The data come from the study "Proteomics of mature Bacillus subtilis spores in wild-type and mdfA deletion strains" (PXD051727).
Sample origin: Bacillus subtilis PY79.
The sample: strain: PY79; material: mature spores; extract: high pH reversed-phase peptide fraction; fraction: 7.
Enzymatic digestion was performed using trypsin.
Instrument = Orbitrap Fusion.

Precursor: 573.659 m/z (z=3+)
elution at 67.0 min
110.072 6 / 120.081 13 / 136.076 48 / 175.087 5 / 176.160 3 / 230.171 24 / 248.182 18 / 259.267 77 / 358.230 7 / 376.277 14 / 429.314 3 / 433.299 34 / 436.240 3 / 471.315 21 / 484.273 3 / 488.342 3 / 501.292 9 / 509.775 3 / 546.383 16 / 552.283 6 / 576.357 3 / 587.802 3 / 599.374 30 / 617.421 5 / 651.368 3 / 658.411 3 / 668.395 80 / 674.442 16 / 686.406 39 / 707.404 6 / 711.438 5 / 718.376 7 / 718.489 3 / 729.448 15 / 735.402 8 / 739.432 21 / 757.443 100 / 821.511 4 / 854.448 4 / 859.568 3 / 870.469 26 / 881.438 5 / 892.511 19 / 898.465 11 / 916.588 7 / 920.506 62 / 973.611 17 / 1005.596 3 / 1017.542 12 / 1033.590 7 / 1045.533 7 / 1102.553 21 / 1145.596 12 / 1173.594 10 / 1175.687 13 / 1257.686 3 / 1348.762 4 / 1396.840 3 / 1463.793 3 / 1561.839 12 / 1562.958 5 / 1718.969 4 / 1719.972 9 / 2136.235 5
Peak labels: y1 +K[+229.1629] at 376.277, y2 +G at 433.299, y3 +L at 546.383, y4 +A at 617.421, y5 +G at 674.442, y6 +F at 821.511, b4 at 735.402, b5 +Y at 898.465, b6 +F at 1045.533, b7 +G at 1102.553, b8 +A at 1173.594, b2-NH3 at 484.273, b4-NH3 at 718.376, b5-NH3 at 881.438, a4 at 707.404, a5 at 870.469, a6 at 1017.542, a8 at 1145.596, p at 1718.969, F immonium at 120.081, Y immonium at 136.076, intact tag at 230.171
Matches:
1) [+229.1629]-RDFSYFGALGK[+229.1629] (99%)
Calculated monoisotopic mass: 1717.9557 Da
Matched intensity: 32%
Bonds covered: 7 of 10
Protein match: Redox-sensing transcriptional repressor Rex (rex, O05521)
Position in protein: 52-62
Species: Bacillus subtilis
Measured neutral mass: 1717.955 Da
Order not shown by the fragments: R1-S4